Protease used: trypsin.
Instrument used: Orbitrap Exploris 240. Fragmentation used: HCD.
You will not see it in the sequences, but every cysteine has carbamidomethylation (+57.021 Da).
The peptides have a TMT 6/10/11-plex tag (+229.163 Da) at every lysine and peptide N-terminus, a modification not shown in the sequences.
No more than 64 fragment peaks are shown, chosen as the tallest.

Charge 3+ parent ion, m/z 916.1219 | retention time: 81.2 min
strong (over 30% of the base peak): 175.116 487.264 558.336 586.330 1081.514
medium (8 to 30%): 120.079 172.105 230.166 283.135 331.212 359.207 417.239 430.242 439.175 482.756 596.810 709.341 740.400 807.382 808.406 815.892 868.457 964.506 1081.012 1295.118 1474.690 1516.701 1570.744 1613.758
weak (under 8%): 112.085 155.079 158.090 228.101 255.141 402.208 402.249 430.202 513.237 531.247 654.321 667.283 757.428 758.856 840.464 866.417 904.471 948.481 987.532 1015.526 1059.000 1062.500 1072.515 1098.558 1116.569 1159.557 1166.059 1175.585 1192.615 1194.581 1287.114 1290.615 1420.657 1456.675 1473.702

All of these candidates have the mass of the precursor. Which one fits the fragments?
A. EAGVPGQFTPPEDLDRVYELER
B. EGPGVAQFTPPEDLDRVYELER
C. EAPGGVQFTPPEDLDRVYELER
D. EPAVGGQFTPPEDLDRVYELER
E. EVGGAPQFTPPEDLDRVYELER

A fits best. b and y ion matches: 21 for A, 17 for B, 18 for C, 17 for D and 17 for E.

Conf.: high
Annotation: b4 (586.330), b3 (487.264), a4 (558.336), y1 (175.116), y18^2 iso1 (1081.514), PGQ internal (283.135), y7^2 (482.756), b1 (359.207), y9^2 (596.810), b7 (868.457), y13^2 (815.892), tag ion (230.166), F immonium (120.079), y18^2 (1081.012), y6 (808.406), b2 (430.242), y13-NH3 (1613.758), y3 (417.239), b6 (740.400), a1 (331.212), y13-NH3^2 (807.382), PPED internal (439.175), y5 (709.341), y7 (964.506), y12-NH3 (1516.701), b9 (1116.569), PGQF internal (430.202), y10^2 (654.321), y9 (1192.615), PPEDLD internal (667.283), b8 (1015.526), y9-NH3 (1175.585), y8-NH3 (1062.500), PGQFT internal (531.247), a2 (402.249), y14^2 (866.417), y21^2 (1194.581), R-NH3 immonium (112.085), PG internal (155.079), a7 (840.464), y1-NH3 (158.090), y10-NH3 (1290.615), y12-NH3^2 (758.856), a8 (987.532), b9-H2O (1098.558)